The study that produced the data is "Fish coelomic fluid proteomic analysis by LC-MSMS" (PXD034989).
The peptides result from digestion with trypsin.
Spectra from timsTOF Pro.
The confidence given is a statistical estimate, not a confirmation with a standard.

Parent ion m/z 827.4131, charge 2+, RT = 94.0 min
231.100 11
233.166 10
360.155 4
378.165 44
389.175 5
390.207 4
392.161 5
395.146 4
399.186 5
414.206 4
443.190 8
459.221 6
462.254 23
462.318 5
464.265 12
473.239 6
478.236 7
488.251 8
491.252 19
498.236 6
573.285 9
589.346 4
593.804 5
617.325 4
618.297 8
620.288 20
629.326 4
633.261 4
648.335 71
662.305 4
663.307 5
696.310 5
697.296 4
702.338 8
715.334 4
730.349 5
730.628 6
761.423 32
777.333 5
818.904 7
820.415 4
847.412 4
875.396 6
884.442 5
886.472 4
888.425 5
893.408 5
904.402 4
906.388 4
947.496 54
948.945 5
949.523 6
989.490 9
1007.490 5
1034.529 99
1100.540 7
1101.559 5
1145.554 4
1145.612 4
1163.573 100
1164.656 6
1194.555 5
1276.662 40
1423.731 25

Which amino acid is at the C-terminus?
That is lysine (K).

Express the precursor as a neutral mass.
(m/z − 1.00728) × 2 = 1652.812 Da.

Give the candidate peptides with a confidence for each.
1. TEFLESWLWSDIK [99%]

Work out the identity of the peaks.
462.254  y4
648.335  y5
761.423  y6
947.496  y7
1034.529  y8
1163.573  y9
1276.662  y10
1423.731  y11
231.100  b2
378.165  b3
491.252  b4
620.288  b5
893.408  b7
1145.554  y9-H2O
573.285  y9-H2O++
360.155  b3-H2O
473.239  b4-H2O
875.396  b7-H2O
818.904  precursor-NH3++

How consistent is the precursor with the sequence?
Theoretical m/z = 827.4116, thus error = +1.8 ppm.

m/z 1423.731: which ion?
It is y11 at m/z 1423.731: the last 11 residues (FLESWLWSDIK), charge 1+.

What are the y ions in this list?
y4, y5, y6, y7, y8, y9, y10 and y11.

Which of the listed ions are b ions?
b2, b3, b4, b5 and b7.